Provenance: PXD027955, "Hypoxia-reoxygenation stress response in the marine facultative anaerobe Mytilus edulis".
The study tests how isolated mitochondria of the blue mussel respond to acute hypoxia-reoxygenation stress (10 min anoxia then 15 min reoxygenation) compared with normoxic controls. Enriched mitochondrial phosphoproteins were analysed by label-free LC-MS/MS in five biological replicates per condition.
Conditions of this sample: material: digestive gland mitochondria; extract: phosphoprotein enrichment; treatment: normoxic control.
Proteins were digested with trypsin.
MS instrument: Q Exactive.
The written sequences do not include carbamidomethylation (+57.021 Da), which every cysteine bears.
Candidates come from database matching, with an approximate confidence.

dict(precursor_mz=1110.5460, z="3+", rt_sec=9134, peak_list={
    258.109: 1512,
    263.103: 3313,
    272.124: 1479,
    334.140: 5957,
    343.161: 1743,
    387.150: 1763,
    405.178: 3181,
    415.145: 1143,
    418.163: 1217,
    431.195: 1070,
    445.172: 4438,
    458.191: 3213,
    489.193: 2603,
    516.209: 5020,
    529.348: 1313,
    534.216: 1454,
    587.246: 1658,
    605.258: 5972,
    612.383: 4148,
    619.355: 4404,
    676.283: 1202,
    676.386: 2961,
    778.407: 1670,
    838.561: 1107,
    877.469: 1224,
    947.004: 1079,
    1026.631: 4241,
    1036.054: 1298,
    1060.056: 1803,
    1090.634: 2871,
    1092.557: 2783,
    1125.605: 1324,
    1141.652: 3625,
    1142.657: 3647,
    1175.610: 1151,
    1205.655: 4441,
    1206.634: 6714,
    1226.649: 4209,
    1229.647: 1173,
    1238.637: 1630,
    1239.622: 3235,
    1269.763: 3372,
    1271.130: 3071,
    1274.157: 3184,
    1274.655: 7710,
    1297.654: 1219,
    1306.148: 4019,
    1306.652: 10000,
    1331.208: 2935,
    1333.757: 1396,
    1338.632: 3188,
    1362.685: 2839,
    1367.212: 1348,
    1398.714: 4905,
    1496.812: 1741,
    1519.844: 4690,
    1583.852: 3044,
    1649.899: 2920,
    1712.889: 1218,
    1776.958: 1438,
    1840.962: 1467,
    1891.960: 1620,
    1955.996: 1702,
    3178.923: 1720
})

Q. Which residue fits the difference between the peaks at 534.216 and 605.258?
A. The gap is 71.042, which matches alanine (A), residue mass 71.037.

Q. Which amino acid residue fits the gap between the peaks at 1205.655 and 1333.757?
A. Taking the difference yields 128.102, in agreement with lysine (K), residue mass 128.095.

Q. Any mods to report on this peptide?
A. Yep: deamidation on N12 and oxidation on M25.

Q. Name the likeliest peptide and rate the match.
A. {"EAFDAAIAELDN(deam)LDQESYKDSTLIM(ox)QLLR": "90%"}

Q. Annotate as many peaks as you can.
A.
mz,ion
258.109,DAA internal
334.140,AFD internal
405.178,AFDA internal
445.172,b4-H2O
516.209,b5-H2O
529.348,y4
534.216,b5
587.246,b6-H2O
605.258,b6
612.383,y5-CH4SO
676.386,y5
838.561,y7-CH4SO
1026.631,y9-CH4SO
1090.634,y9
1092.557,y18^2
1205.655,y10
1269.763,y11-CH4SO
1271.130,y21^2
1274.655,y22-CH4SO^2
1297.654,y22-H2O^2
1306.652,y22^2
1333.757,y11
1398.714,y24^2
1496.812,y12
1583.852,y13
1712.889,y14
1776.958,y15-CH4SO
1840.962,y15
1955.996,y16

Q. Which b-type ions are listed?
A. b5 and b6.

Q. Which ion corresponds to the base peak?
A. The annotation at m/z 1306.652 is y22^2, which stands for the last 22 residues (AELDNLDQESYKDSTLIMQLLR), charge 2+.